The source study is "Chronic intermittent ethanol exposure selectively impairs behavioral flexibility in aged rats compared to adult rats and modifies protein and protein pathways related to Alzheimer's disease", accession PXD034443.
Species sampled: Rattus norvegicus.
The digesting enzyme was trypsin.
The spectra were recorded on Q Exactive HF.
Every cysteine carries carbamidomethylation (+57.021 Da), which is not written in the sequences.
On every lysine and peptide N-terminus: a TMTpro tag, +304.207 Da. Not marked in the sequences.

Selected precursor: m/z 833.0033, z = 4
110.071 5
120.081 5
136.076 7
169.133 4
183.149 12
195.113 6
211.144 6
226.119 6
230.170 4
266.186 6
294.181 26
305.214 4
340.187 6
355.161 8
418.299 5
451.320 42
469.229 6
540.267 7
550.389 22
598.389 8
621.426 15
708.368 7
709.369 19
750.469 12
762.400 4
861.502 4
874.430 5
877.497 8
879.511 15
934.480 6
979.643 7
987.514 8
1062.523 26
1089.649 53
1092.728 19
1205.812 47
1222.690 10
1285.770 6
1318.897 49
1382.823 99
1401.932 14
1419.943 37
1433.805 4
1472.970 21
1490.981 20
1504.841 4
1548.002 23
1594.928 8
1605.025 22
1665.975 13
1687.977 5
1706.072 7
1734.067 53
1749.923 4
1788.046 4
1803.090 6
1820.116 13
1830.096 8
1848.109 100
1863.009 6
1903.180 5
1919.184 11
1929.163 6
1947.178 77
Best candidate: LKELIITAGGENVPPVPIEEAVK, very strong
Mods: only the fixed ones | Precursor error: +0.1 ppm | Matched intensity: 81% | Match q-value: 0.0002 | Species: Rattus norvegicus | Stretches of unproven order: K2-E3, P15-V16, P17-I18
Peak identities:
110.071 5 ?
120.081 5 ?
136.076 7 ?
169.133 4 ?
183.149 12 int(PI-CO)
195.113 6 int(PP)
211.144 6 int(PI)
226.119 6 ?
230.170 4 ?
266.186 6 ?
294.181 26 int(VPP)
305.214 4 tag ion
340.187 6 int(PIE)
355.161 8 ?
418.299 5 b1
451.320 42 y1
469.229 6 int(PIEE)
540.267 7 int(PIEEA)
550.389 22 y2
598.389 8 ?
621.426 15 y3
708.368 7 ?
709.369 19 ?
750.469 12 y4
762.400 4 ?
861.502 4 y5-H2O
874.430 5 ?
877.497 8 ?
879.511 15 y5
934.480 6 ?
979.643 7 b3
987.514 8 ?
1062.523 26 ?
1089.649 53 y7
1092.728 19 b4
1205.812 47 b5
1222.690 10 ?
1285.770 6 y9
1318.897 49 b6
1382.823 99 y10
1401.932 14 b7-H2O
1419.943 37 b7
1433.805 4 ?
1472.970 21 b8-H2O
1490.981 20 b8
1504.841 4 ?
1548.002 23 b9
1594.928 8 ?
1605.025 22 b10
1665.975 13 ?
1687.977 5 ?
1706.072 7 a11
1734.067 53 b11
1749.923 4 ?
1788.046 4 ?
1803.090 6 ?
1820.116 13 a12
1830.096 8 b12-H2O
1848.109 100 b12
1863.009 6 ?
1903.180 5 ?
1919.184 11 a13
1929.163 6 b13-H2O
1947.178 77 b13